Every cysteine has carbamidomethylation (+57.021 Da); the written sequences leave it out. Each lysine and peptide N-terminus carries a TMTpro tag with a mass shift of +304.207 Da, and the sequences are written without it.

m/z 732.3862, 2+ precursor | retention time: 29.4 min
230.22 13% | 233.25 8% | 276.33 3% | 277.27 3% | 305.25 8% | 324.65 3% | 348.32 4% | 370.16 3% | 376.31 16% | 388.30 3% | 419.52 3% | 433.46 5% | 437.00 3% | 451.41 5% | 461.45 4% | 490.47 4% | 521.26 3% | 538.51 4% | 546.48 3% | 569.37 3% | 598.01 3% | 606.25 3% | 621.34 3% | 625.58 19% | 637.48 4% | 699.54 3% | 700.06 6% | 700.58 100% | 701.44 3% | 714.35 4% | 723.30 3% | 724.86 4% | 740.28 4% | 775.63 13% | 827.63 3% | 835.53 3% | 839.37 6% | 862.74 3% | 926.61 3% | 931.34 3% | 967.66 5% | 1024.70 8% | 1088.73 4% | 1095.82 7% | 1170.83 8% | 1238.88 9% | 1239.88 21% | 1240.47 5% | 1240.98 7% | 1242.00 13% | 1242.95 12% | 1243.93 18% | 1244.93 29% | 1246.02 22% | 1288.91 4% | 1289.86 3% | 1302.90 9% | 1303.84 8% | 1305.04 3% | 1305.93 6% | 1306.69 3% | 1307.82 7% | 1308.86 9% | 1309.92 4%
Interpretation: AGGM(ox)SDSSK (prob. 90%)
Calculated mass: 1462.7583 Da
Mass error: -0.3 ppm
Cleavages seen: 6 of 8
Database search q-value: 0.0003
From protein: Golgi-specific brefeldin A-resistance guanine nucleotide exchange factor 1 (Gbf1, Q6DFZ1)
Species: Mus musculus
Stretches of unproven order: S5-D6
Assigned peaks: a1 348.32 | b1 376.31 | y1 451.41 | b3 490.47 | y2 538.51 | y3 625.58 | b4 637.48 | y5 827.63 | b6 839.37 | b7 926.61 | y8 1088.73

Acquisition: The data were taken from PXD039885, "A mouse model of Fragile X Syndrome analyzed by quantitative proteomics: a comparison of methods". The sample was prepared from Mus musculus. Sample conditions: material: cerebellum; tmt mix: wild type and Fmr1 knockout. Proteins were digested with trypsin. The instrument in this experiment was Orbitrap Eclipse; ions were fragmented by HCD. Expect fragment mass errors of up to 0.5 m/z.